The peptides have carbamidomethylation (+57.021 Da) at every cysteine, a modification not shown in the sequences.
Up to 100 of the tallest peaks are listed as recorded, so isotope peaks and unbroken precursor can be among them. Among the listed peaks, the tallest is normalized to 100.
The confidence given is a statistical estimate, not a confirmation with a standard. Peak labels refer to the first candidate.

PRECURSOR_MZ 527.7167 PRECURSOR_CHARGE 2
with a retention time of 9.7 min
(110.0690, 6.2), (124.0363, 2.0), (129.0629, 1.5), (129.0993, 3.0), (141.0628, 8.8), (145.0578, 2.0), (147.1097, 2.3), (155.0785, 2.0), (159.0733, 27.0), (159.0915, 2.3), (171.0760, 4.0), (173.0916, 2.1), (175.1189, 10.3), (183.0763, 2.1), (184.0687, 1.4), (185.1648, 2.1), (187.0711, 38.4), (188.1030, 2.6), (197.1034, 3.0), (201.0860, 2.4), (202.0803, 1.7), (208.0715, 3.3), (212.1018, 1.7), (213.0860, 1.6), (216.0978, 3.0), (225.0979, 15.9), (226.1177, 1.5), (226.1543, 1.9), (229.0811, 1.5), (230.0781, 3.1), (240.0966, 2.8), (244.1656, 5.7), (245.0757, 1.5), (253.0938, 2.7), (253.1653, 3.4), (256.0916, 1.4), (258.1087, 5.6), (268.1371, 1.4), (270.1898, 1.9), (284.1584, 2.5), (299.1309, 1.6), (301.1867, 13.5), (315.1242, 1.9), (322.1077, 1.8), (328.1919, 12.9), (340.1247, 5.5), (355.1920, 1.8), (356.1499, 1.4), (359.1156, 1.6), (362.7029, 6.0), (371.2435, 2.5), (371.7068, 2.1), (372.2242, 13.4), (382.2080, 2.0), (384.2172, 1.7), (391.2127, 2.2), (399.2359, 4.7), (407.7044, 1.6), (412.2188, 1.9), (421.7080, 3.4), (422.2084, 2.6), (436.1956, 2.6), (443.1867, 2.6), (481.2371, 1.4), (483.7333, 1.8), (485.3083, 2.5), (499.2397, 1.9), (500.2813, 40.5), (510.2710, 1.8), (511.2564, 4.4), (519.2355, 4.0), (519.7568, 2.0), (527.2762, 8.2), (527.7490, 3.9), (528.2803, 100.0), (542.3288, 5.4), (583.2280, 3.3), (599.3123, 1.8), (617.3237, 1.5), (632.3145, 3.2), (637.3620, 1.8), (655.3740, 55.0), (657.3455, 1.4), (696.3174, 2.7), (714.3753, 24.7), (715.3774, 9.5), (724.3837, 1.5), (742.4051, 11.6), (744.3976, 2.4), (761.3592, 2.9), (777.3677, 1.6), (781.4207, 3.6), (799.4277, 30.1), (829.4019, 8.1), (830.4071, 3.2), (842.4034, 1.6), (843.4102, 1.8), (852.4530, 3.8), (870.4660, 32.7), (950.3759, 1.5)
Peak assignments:
175.1189 → y1
202.0803 → a2
230.0781 → b2
359.1156 → b3
436.1956 → y3
519.2355 → y4-CH4SO
583.2280 → y4
632.3145 → y5-CH4SO
696.3174 → y5
761.3592 → y6-CH4SO
Peptide candidates:
1. NDELM(+15.99)CTR: 90%
Elemental formula: C39H67N13O17S2
Mass error: -2.9 ppm
Bond coverage: 5 of 7
Protein: SPINK5 protein (SPINK5, A6QQG1)
Position in protein: 955-962
Taxon: Bos taurus
Neutral mass: 1053.419 Da
Probably co-isolated: SHDPEEAIR (2+, m/z 527.25): b2 225.0979, b3 340.1247, y5 617.3237, y6 714.3753, y7 829.4019

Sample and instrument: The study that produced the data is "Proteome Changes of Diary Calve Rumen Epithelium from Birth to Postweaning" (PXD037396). Sample origin: Bos taurus. The sample: strain: Holstein; material: rumen epithelium. Peptides were produced with trypsin as the protease. Measured on Q Exactive HF (HCD).